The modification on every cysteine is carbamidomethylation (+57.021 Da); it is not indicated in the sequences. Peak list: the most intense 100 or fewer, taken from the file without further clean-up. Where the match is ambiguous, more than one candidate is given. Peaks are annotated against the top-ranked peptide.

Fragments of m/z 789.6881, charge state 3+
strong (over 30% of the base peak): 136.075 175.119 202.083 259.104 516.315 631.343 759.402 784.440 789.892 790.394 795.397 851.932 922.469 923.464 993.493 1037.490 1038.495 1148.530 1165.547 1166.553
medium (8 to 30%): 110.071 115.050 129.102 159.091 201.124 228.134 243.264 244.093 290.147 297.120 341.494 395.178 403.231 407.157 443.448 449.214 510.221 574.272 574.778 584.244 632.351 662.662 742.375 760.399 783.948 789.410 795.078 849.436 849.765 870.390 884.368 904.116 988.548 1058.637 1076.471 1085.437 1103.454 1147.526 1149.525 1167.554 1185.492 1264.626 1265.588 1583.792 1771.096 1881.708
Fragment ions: y1 at 175.12, y2 at 290.15, y3 at 403.23, y4 at 516.32, y5 at 631.34, y6 at 759.40, y7 at 922.47, y8 at 1037.49, y9 at 1165.55, y10 at 1264.63, b2 at 202.08, b3 at 259.10, b10 at 1103.45, y6-NH3 at 742.38, y9-NH3 at 1148.53, y9-H2O++ at 574.27, b10-H2O at 1085.44, b11-NH3 at 1185.49, TV internal at 201.12, VQ internal at 228.13, QD internal at 244.09, QDY internal at 407.16, immonium H at 110.07, immonium Y at 136.08, immonium W at 159.09, y9-H2O++ isotope at 574.78, y5 isotope at 632.35, y6 isotope at 760.40, y7 isotope at 923.46, y8 isotope at 1038.50, y9-NH3 isotope at 1149.53, y9 isotope at 1166.55, y9 2nd isotope at 1167.55
Potential peptides:
1. SNGMWAHSMTVQDYQDLIDR | 0.99
Monoisotopic mass: 2366.0420 Da | Precursor error: +0.2 ppm | Explained intensity: 63% | Bond coverage: 12 of 19 | Protein: Arginyl-tRNA--protein transferase 1 (ATE1, O95260) | Precursor neutral mass: 2366.042 Da

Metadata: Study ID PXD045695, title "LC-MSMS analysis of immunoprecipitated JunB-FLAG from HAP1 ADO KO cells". The sample material stems from Homo sapiens. Conditions of this sample: strain: HAP1; material: cells; genotype: ADO knockout, transfected with JUNB-FLAG plasmid; health: chronic myelogenous leukemia derived cell line; treatment: non-targeting control siRNA; dose: 25 nM siRNA; medium: IMDM; extract: JUNB-FLAG immunoprecipitation (Flag-Trap), Arg-C digest. The fragmentation method was HCD, and the measurements were made on Orbitrap Eclipse.